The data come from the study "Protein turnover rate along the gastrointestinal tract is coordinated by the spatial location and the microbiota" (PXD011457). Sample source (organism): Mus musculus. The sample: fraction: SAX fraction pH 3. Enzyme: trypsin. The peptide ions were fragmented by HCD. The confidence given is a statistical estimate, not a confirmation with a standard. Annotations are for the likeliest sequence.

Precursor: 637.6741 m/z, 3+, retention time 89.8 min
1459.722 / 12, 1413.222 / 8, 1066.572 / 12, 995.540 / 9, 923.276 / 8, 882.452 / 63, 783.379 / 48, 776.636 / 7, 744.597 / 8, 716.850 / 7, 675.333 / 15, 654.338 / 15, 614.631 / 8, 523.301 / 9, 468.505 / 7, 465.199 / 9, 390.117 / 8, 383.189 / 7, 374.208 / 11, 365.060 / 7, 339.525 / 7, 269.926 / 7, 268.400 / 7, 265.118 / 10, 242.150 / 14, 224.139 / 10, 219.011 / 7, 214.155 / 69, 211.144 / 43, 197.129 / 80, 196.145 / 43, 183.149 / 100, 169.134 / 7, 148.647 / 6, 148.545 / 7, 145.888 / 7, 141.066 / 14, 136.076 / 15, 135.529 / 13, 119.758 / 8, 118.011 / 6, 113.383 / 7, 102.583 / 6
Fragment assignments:
- y4, 523.301
- y5 +M, 654.338
- y6 +E, 783.379
- y7 +V, 882.452
- y8 +I, 995.540
- y9 +A, 1066.572
- y12 +YTE, 1459.722
- b2 +QL, 242.150
- y6-H2O^2, 383.189
- b2-H2O, 224.139
- a2, 214.155
- PIY internal, 374.208
- YTEA internal, 465.199
- PIYTEA internal, 675.333
- imm Y, 136.076
Assignment: QLPIYTEAIVEMYRGK
Confidence: 0.99
Could also be: n/a
Mods: none
Cleavages seen: 8 of 15
From protein: Myosin-14 (Myh14, Q6URW6)
Organism: Mus musculus
Measured neutral mass: 1910.000 Da
Residues whose order the peaks leave open: Q1-L2, P3-I4, Y5-E7, Y13-K16